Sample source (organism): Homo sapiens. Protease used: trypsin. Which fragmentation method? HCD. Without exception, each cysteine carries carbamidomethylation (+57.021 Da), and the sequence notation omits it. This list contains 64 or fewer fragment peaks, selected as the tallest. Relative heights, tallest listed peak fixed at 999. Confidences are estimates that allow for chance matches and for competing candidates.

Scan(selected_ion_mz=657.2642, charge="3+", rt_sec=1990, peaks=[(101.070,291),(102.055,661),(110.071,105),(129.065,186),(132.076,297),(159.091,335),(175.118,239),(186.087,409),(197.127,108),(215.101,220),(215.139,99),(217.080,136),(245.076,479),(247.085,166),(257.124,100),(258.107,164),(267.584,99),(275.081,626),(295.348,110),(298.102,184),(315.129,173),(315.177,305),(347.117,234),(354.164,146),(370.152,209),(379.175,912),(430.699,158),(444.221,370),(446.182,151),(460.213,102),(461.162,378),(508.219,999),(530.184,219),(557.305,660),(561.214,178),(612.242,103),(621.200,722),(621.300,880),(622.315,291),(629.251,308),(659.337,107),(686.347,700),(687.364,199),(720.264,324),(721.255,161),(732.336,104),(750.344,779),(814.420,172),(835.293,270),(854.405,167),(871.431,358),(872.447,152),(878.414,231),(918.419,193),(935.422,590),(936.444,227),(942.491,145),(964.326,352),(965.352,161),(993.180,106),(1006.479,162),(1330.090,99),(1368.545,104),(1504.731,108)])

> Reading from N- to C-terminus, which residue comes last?
Residue: arginine (R).

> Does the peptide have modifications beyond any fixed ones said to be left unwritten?
Yes. Reportable: oxidation on M15.

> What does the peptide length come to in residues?
16 residues.

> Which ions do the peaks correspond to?
ion	m/z
y1 +R	175.118
y3 +GM(ox)	379.175
y4 +E	508.219
y5 +L	621.300
y6 +E	750.344
y7 +Q	878.414
y8 +G	935.422
y9 +A	1006.479
b2 +NC	275.081
b3 +W	461.162
b4 +C	621.200
b5 +V	720.264
b6 +D	835.293
b7 +E	964.326
y3-CH4SO	315.177
y4-CH4SO	444.221
y5-CH4SO	557.305
y6-CH4SO	686.347
y6-H2O	732.336
y7-H2O++	430.699
y8-CH4SO	871.431
a2	247.085
internal AG	129.065
internal GQ	186.087
internal VD	215.101
internal DE-CO	217.080
internal DE	245.076
internal AGQ	257.124
internal QE	258.107
internal GQE	315.129
internal CW	347.117
internal WCV	446.182
internal WCVD	561.214
immonium Q	101.070
immonium E	102.055
immonium W	159.091

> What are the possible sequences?
NCWCVDEAGQELEGM(ox)R (high)

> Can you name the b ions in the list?
b2, b3, b4, b5, b6 and b7.

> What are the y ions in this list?
y1, y3, y4, y5, y6, y7, y8 and y9.

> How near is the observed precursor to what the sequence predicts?
The calculated value is m/z 657.2661, and the resulting error is -2.9 ppm.

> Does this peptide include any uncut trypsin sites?
Missed cleavages: none.